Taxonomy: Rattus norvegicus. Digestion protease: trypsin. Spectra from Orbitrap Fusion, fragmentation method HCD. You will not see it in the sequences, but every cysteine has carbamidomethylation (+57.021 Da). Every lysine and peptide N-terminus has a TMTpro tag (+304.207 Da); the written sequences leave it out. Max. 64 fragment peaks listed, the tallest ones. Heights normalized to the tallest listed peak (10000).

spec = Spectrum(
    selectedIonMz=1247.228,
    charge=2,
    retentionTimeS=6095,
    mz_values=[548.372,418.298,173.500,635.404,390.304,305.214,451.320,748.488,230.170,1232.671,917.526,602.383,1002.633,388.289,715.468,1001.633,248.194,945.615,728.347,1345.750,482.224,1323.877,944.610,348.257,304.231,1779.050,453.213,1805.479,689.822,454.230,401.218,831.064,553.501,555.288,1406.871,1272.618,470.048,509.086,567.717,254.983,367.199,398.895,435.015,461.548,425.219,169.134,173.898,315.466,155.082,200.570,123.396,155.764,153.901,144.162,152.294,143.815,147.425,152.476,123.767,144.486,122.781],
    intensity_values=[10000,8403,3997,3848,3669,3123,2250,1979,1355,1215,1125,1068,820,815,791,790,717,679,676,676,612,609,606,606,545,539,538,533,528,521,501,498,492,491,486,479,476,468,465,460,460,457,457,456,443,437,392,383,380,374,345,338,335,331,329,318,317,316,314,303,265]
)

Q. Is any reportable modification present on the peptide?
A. No, there is none to report.

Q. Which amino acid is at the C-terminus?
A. K = lysine.

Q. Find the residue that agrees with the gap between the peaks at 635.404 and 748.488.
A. The residue mass of leucine or isoleucine (L/I) is 113.084, which matches the gap of 113.084.

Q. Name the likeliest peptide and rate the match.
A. LPSISDLDSIFGPVLSPK
Probability: 0.99
Alternative assignments: none in contention

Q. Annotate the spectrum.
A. internal-GP (155.082), intact tag (305.214), a1 (390.304), internal-FGPV (401.218), b1 (418.298), y1 (451.320), y2 (548.372), b3 (602.383), y3 (635.404), b4 (715.468), y4 (748.488), b6 (917.526), y6 (944.610), y6 isotope (945.615), y7 (1001.633), y7 isotope (1002.633), b9 (1232.671), b10 (1345.750)

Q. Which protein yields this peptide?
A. SH3-containing GRB2-like protein 3-interacting protein 1 (Sgip1, P0DJJ3), residues 285 to 302 (shared; other genes: 1).

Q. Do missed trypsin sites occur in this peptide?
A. Zero.

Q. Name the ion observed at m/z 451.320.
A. The identity of the m/z 451.320 peak is y1: the last residue (K), charge 1+.